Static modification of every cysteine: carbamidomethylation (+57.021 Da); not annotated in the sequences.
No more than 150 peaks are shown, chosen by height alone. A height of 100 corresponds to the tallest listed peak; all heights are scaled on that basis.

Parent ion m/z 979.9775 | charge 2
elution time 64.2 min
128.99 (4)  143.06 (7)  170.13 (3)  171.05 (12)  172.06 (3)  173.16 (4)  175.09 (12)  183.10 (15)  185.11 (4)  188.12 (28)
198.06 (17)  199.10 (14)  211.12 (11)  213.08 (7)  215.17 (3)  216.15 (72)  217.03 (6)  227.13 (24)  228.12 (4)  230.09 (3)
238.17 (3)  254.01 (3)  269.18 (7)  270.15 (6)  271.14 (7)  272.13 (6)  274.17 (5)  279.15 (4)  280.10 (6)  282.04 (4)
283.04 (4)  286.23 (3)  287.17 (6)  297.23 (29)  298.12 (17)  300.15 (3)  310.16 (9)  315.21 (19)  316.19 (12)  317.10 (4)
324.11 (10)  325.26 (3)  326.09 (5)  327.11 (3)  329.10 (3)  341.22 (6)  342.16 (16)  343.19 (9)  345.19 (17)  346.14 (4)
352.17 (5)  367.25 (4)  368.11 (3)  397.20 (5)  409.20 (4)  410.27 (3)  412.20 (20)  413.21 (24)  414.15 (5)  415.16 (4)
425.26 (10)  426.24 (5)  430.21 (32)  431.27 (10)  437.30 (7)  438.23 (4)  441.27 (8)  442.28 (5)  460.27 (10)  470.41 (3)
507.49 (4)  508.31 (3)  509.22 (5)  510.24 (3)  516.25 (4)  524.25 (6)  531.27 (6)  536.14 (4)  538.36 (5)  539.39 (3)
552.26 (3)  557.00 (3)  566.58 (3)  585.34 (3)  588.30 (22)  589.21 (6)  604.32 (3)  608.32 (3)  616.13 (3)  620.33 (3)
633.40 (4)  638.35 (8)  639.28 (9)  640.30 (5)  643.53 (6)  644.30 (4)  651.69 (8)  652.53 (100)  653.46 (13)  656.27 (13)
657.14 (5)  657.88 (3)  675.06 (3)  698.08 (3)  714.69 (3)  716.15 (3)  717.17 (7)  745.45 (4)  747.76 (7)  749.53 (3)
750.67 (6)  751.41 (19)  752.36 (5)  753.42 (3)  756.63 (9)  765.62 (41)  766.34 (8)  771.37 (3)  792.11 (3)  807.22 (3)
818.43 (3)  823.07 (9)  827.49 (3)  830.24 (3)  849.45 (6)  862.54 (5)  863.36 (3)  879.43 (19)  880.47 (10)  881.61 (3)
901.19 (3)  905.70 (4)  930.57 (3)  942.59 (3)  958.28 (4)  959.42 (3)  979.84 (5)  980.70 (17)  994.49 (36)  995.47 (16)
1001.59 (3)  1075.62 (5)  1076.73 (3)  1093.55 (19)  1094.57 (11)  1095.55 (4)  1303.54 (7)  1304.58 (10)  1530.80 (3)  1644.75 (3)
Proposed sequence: NTVDPEPIVDQYGADAVR (high, 99%)
Mods: none
Chemical formula: C84H131N23O31
Mass error: +1.2 ppm
Intensity explained: 54%
Cleavages seen: 14 of 17
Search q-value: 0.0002
Peak assignments: y_1 +R = 175.09, y_2 +V = 274.17, y_3 +A = 345.19, y_4 +D = 460.27, y_5 +A = 531.27, y_6 +G = 588.30, y_7 +Y = 751.41, y_8 +Q = 879.43, y_9 +D = 994.49, y_10 +V = 1093.55, y_12^2+ +PI = 652.53, y_14^2+ +PE = 765.62, y_15 +D = 1644.75, y_15^2+ = 823.07, b_2 +NT = 216.15, b_3 +V = 315.21, b_4 +D = 430.21, b_6 +PE = 656.27, y_10-H2O = 1075.62, y_14-H2O^2+ = 756.63, b_2-H2O = 198.06, b_3-H2O = 297.23, b_4-H2O = 412.20, b_4-NH3 = 413.21, b_5-H2O = 509.22, b_6-H2O = 638.35, b_6-NH3 = 639.28, b_8-NH3 = 849.45, a_2 = 188.12, a_3 = 287.17, b_4-NH3 iso1 = 414.15, b_4 iso1 = 431.27, y_6 iso1 = 589.21, b_6-NH3 iso1 = 640.30, b_6 iso1 = 657.14, y_7 iso1 = 752.36, y_8 iso1 = 880.47, y_9 iso1 = 995.47, y_10-H2O iso1 = 1076.73, y_10 iso1 = 1094.57

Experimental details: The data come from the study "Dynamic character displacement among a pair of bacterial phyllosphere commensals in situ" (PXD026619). Species listed for the study: Rhizobium sp. Leaf68 and Sphingomonas sp. Leaf257. Two leaf commensal bacteria, Sphingomonas Leaf257 and Rhizobium Leaf68, were recovered from Arabidopsis phyllosphere after mono- or co-colonization and their proteomes compared. Growth on agar served as a reference to in planta conditions. The aim was to test whether co-occurrence shifts proteome allocation. Protease used: trypsin. Peptides were fragmented with HCD and the spectra were recorded on Orbitrap Fusion. Expect fragment mass errors of up to 0.5 m/z.